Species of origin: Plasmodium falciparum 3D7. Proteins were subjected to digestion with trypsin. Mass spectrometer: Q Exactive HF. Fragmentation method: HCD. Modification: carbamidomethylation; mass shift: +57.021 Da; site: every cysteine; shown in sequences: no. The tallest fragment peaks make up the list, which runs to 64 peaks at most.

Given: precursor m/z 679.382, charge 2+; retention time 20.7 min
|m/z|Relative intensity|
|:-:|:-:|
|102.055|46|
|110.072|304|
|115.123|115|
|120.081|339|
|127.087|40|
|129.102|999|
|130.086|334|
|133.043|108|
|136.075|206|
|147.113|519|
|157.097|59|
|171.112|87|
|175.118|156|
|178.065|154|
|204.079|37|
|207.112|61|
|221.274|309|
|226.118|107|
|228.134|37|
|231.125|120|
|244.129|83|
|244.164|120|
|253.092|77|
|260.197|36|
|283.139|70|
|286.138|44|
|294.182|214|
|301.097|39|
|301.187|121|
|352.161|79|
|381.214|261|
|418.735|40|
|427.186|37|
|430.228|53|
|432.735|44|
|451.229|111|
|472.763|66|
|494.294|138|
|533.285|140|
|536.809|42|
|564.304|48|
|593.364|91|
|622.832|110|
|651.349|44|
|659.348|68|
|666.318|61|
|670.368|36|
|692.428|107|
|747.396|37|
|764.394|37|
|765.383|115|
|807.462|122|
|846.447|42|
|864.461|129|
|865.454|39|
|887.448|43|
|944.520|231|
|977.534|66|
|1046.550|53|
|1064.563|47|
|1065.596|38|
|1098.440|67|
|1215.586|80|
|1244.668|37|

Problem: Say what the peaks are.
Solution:
m/z 147.113: y1 +K
m/z 294.182: y2 +F
m/z 381.214: y3 +S
m/z 494.294: y4 +L
m/z 593.364: y5 +V
m/z 692.428: y6 +V
m/z 807.462: y7 +D
m/z 944.520: y8 +H
m/z 472.763: y8++
m/z 536.809: y9++ +K
m/z 1244.668: y11 +GD
m/z 622.832: y11++
m/z 171.112: b2 +IG
m/z 286.138: b3 +D
m/z 666.318: b6 +KHD
m/z 765.383: b7 +V
m/z 864.461: b8 +V
m/z 432.735: b8++
m/z 977.534: b9 +L
m/z 1064.563: b10 +S
m/z 129.102: y1-H2O
m/z 130.086: y1-NH3
m/z 533.285: b5-H2O
m/z 846.447: b8-H2O
m/z 1046.550: b10-H2O
m/z 670.368: p-H2O++
m/z 244.129: internal-DK
m/z 253.092: internal-HD
m/z 352.161: internal-HDV
m/z 451.229: internal-HDVV
m/z 110.072: imm. H
m/z 120.081: imm. F

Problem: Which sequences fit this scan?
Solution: IGDKHDVVLSFK
Probability correct: 99%